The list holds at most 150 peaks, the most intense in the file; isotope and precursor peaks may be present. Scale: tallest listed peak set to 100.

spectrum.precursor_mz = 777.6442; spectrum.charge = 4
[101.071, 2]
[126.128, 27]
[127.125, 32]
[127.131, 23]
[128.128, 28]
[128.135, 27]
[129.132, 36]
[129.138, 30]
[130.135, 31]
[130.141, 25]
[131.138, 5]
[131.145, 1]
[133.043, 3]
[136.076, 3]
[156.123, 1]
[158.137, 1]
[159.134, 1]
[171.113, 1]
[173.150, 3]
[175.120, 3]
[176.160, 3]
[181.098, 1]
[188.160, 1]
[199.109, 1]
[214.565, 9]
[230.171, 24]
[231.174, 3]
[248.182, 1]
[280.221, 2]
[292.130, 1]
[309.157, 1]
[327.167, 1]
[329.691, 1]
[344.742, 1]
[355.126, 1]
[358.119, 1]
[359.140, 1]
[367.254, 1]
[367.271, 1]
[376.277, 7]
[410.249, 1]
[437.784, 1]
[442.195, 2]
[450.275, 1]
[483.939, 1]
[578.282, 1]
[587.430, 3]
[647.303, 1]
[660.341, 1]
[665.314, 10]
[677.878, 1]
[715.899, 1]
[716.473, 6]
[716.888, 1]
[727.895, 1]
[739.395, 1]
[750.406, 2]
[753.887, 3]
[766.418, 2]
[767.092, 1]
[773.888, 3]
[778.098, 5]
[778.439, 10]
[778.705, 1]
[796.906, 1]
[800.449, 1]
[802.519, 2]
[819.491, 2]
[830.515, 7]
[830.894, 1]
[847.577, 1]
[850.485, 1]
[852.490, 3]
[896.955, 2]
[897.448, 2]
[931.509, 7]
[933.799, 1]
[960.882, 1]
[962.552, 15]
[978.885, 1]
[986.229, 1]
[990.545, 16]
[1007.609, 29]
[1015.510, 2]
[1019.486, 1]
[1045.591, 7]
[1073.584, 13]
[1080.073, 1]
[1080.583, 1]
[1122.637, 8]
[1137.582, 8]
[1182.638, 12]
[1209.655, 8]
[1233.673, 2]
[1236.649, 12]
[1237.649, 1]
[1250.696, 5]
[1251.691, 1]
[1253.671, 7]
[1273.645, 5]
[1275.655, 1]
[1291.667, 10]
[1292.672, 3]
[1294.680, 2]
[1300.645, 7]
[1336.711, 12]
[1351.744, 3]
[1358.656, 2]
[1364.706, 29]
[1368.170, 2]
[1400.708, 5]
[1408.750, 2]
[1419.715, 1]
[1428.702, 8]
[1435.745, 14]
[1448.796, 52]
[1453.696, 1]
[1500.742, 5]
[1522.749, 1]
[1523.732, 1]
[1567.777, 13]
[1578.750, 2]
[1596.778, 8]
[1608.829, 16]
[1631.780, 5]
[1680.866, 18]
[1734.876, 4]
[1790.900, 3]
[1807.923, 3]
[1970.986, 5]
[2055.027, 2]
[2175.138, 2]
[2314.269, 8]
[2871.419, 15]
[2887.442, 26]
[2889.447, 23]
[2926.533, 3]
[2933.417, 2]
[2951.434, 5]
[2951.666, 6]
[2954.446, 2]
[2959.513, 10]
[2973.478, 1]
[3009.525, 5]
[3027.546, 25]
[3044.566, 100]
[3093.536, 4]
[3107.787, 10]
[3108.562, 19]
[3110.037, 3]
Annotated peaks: 376.28 (y1+ +K(+229.16)) | 367.27 (y2++ +K(+229.16)) | 847.58 (y3+ +N) | 1007.61 (y4+ +C(+57.02)) | 1122.64 (y5+ +D) | 1250.70 (y6+ +Q) | 1351.74 (y7+ +T) | 1448.80 (y8+ +P) | 1608.83 (y9+ +C(+57.02)) | 1807.92 (y11+ +QA) | 1970.99 (y12+ +Y) | 587.43 (b1+ +(+229.16)-K(+229.16)) | 716.47 (b2+ +E) | 830.52 (b3+ +N) | 990.55 (b4+ +C(+57.02)) | 1137.58 (b5+ +M(+15.99)) | 1300.65 (b6+ +Y) | 1428.70 (b7+ +Q) | 1233.67 (y6-NH3+) | 715.90 (y8-H2O++) | 1790.90 (y11-NH3+) | 1073.58 (b5-CH4SO+) | 1236.65 (b6-CH4SO+) | 1364.71 (b7-CH4SO+) | 1435.75 (b8-CH4SO+) | 802.52 (a3+) | 962.55 (a4+) | 1400.71 (a7+) | 309.16 (int(PTQ-H2O)) | 327.17 (int(PTQ)) | 359.14 (int(C(+57.02)PT)) | 442.20 (int(PTQD)) | 101.07 (immonium Q) | 133.04 (immonium C(cam)) | 136.08 (immonium Y) | 230.17 (intact tag) | 126.13 (reporter ion) | 127.13 (reporter ion) | 127.13 (reporter ion) | 128.13 (reporter ion) | 128.14 (reporter ion) | 129.13 (reporter ion) | 129.14 (reporter ion) | 130.14 (reporter ion) | 130.14 (reporter ion) | 131.14 (reporter ion) | 131.15 (reporter ion) | 231.17 (intact tag isotope) | 1237.65 (b6-CH4SO+ isotope) | 1251.69 (y6+ isotope)
Rank 1: (+229.16)-K(+229.16)ENC(+57.02)M(+15.99)YQAC(+57.02)PTQDC(+57.02)NK(+229.16)K(+229.16)
Confidence: 99%
PTMs: a TMT 6/10/11-plex tag on the N-terminus, a TMT 6/10/11-plex tag on K1, carbamidomethylation on C4, oxidation on M5, carbamidomethylation on C9, carbamidomethylation on C14, a TMT 6/10/11-plex tag on K16 and a TMT 6/10/11-plex tag on K17; Theoretical neutral mass: 3106.5480 Da; Precursor error: -0.1 ppm; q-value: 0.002; Organism: Homo sapiens; Order not fixed by the main ion series: none

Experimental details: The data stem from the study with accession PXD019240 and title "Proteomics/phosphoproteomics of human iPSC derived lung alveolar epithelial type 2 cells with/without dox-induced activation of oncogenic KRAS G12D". Organism of origin: Homo sapiens. Experimental condition: strain: iPSC line with NKX2-1 GFP and SFTPC tdTomato reporters; material: iPSC-derived alveolar epithelial type 2 cells; genotype: doxycycline-inducible KRAS G12D in AAVS1; extract: whole proteome; tmt mix: doxycycline vs vehicle. Cleavage enzyme: trypsin. Spectra were acquired on Q Exactive HF-X. Processing: isotope clusters collapsed and converted to charge 1; other peaks left as measured.